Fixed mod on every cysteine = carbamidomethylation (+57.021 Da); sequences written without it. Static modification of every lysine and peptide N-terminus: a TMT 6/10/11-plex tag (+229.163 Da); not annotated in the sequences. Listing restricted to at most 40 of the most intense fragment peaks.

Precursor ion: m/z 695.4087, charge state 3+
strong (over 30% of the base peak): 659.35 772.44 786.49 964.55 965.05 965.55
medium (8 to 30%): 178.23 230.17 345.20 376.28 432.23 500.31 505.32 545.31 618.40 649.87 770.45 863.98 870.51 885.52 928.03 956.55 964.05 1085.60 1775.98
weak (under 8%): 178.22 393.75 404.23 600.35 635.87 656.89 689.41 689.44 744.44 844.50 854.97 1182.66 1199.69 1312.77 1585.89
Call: DSINILAEGRPALEK, 0.99
Theoretical neutral mass: 2083.2043 Da
Error: -0.0 ppm
Explained intensity: 56%
From protein: Phosphoribosylformylglycinamidine synthase (Pfas, D4AB17)
Location: 172-186
Neutral mass: 2083.204 Da
Annotated peaks:
- y1, 376.28
- y2, 505.32
- y3, 618.40
- y4, 689.44
- y5, 786.49
- y5++, 393.75
- y7++, 500.31
- y9, 1199.69
- y9++, 600.35
- y10, 1312.77
- y10++, 656.89
- y12++, 770.45
- y14++, 870.51
- b1, 345.20
- b2, 432.23
- b3, 545.31
- b4, 659.35
- b5, 772.44
- b6, 885.52
- b8, 1085.60
- b10++, 649.87
- b14++, 854.97
- y9-NH3, 1182.66
- a2, 404.23
- a5, 744.44
- p-H2O+++, 689.41
- tag ion, 230.17

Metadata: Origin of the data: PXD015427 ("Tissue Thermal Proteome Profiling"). Organism of origin: Rattus norvegicus. Protease for the digest: trypsin. Acquisition details: instrument Q Exactive, fragmentation HCD.